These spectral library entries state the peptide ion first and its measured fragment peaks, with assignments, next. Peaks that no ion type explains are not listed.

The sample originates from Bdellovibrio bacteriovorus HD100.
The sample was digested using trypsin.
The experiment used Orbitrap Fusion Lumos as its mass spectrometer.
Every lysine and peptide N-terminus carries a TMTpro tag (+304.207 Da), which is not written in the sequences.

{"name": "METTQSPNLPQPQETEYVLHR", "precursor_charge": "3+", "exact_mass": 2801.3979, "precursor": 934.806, "mz": [175.1185, 184.1078, 185.0918, 198.1234, 212.1024, 226.1179, 299.1345, 312.1774, 325.1858, 355.1604, 412.2172, 425.2617, 436.2546, 524.3282, 565.2969, 578.7911, 585.2492, 636.3206, 648.3343, 666.3446, 687.3921, 691.8408, 749.3811, 767.3912, 816.4329, 867.4532, 877.4421, 895.4502, 917.4772, 954.4835, 964.4714, 982.4827, 1046.5212, 1157.5647, 1174.5779, 1193.5764, 1254.6168, 1271.6343, 1278.6649, 1306.6644, 1382.6698, 1399.6925, 1479.7095, 1496.7443], "intensity": [9, 8, 5, 8, 38, 29, 8, 9, 17, 8, 5, 15, 9, 5, 17, 4, 5, 26, 6, 22, 11, 6, 14, 25, 7, 8, 9, 45, 18, 7, 20, 82, 19, 4, 7, 27, 5, 100, 7, 15, 9, 8, 5, 68], "label": ["y1", "internal-PN-CO", "internal-SP", "internal-PQ-CO", "internal-PN", "internal-PQ", "internal-SPN", "y2", "internal-PNL", "internal-PQE", "internal-SPNL", "y3", "b1", "y4", "b2", "y9-H2O(2+)", "internal-PQETE", "y10(2+)", "b3-H2O", "b3", "y5", "y11-NH3(2+)", "b4-H2O", "b4", "y6", "a5", "b5-H2O", "b5", "y7", "y16(2+)", "b6-H2O", "b6", "y8", "y9-NH3", "y9", "b8", "y10-NH3", "y10", "a9", "b9", "y11-NH3", "y11", "y12-NH3", "y12"]}
P(correct): 0.99

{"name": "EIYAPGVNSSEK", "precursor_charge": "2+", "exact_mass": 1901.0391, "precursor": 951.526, "mz": [305.2165, 406.2622, 434.2587, 451.3212, 519.3488, 547.3422, 561.3101, 580.3660, 667.3981, 682.4110, 710.4066, 753.4524, 754.4280, 781.4426, 851.4564, 868.4765, 935.5187, 942.5263, 967.5407, 1024.5604, 1034.5928, 1103.6094, 1121.6136, 1192.6554, 1355.7209, 1451.7435, 1468.7870], "intensity": [8, 7, 49, 26, 6, 35, 4, 10, 10, 13, 57, 5, 12, 81, 4, 15, 6, 5, 5, 6, 5, 6, 100, 21, 14, 4, 7], "label": ["intact tag", "a1", "b1", "y1", "a2", "b2", "y8(2+)", "y2", "y3", "a3", "b3", "a4", "y4", "b4", "y5-NH3", "y5", "b6", "parent-H2O(2+)", "y6", "y7", "b7", "y8-H2O", "y8", "y9", "y10", "b11", "y11"]}
P(correct): 0.99